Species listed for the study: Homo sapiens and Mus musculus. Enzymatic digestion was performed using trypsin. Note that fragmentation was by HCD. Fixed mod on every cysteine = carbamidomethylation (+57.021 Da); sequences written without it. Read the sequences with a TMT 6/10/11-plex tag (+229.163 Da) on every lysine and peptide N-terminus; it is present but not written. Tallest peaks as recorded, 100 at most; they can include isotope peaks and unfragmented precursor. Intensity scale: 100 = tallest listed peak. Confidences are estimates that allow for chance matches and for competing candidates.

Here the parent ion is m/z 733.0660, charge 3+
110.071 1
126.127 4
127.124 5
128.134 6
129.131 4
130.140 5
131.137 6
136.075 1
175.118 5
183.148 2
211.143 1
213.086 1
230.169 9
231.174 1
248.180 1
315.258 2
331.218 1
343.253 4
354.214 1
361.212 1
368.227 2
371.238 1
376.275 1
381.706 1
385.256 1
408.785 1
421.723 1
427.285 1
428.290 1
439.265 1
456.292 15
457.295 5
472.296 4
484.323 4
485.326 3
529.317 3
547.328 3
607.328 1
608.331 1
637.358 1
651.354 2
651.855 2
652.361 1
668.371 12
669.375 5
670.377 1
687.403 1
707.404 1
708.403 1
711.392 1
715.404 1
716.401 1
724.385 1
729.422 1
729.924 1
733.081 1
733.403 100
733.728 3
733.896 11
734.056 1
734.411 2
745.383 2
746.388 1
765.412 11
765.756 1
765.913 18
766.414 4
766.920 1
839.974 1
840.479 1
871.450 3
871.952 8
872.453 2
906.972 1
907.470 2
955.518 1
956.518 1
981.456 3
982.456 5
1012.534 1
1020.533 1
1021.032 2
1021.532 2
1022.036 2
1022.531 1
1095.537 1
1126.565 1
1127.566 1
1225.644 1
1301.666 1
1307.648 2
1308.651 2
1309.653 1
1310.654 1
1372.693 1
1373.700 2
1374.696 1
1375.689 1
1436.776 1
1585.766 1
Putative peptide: MGSTRPLVTELDPDAPIR [firm, 99%]
PTMs: only the fixed ones
Molecular formula: C92[13C]4H162N25[15N]O30S
Monoisotopic mass: 2196.1775 Da
Precursor error: -0.6 ppm
From protein: Nuclear pore complex protein Nup107 (Nup107, Q8BH74)
Species: Mus musculus
Precursor neutral mass: 2196.176 Da
Order not shown by the fragments: G2-R5, P6-L7, T9-E10, L11-D12, P13-D14, P16-I17
What each peak is: 765.913 = b12 2+ isotope, 456.292 = y4, 668.371 = y6, 765.412 = b12 2+, 230.169 = whole tag, 131.137 = reporter ion, 128.134 = reporter ion, 669.375 = y6 isotope, 127.124 = reporter ion, 175.118 = y1, 457.295 = y4 isotope, 130.140 = reporter ion, 129.131 = reporter ion, 766.414 = b12 2+ 2nd isotope, 126.127 = reporter ion, 871.450 = b14 2+, 651.354 = b10 2+, 368.227 = y3-NH3, 745.383 = b5-NH3, 651.855 = b10 2+ isotope, 421.723 = b6-NH3 2+, 955.518 = b7-NH3, 361.212 = b1, 385.256 = y3, 746.388 = b5-NH3 isotope, 766.920 = b12 2+ 3rd isotope, 381.706 = b5 2+, 1126.565 = y10, 439.265 = y4-NH3, 906.972 = b15 2+, 652.361 = b10 2+ 2nd isotope, 231.174 = whole tag isotope, 1225.644 = y11, 1127.566 = y10 isotope, 956.518 = b7-NH3 isotope, 670.377 = y6 2nd isotope